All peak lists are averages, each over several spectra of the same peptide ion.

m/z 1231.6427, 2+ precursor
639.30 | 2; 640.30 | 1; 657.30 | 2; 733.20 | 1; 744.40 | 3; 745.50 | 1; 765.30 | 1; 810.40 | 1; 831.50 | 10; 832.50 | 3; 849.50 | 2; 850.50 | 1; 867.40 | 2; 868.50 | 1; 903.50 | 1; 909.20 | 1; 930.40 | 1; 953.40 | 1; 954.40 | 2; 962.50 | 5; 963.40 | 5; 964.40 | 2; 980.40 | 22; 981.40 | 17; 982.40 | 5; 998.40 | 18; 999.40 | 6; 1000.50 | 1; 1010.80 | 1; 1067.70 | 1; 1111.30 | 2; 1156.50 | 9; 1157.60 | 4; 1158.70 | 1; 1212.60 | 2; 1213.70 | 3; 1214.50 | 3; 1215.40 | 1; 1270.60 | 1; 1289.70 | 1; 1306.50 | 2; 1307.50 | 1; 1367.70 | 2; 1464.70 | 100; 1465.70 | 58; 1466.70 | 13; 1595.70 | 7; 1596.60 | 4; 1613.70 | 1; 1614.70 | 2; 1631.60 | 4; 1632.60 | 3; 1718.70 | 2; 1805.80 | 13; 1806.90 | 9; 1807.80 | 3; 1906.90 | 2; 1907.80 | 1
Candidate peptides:
  AVASLNTPLMPPNPEVSPMEVIR [very strong]
Modifications: none
Theoretical neutral mass: 2461.2709 Da
Matched intensity: 73%
Protein match: Bifunctional epoxide hydrolase 2 (Ephx2, P80299)
Protein positions: 352-374
Assignments: 744.40 is y(6); 831.50 is y(7) +S; 930.40 is y(8) +V; 1156.50 is y(10) +PE; 1464.70 is y(13) +PPN; 1595.70 is y(14) +M; 1805.80 is y(16) +PL; 867.40 is b(9); 998.40 is b(10) +M; 1306.50 is b(13) +PPN; 980.40 is b(10)-H2O; 745.50 is y(6) M+1; 832.50 is y(7) M+1; 868.50 is b(9) M+1; 999.40 is b(10) M+1; 1157.60 is y(10) M+1; 1307.50 is b(13) M+1; 1465.70 is y(13) M+1; 1596.60 is y(14) M+1; 1806.90 is y(16) M+1

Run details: The sample was taken from Rattus norvegicus. Note that fragmentation was by CID. The fragment scans are low resolution (about ±0.5 m/z).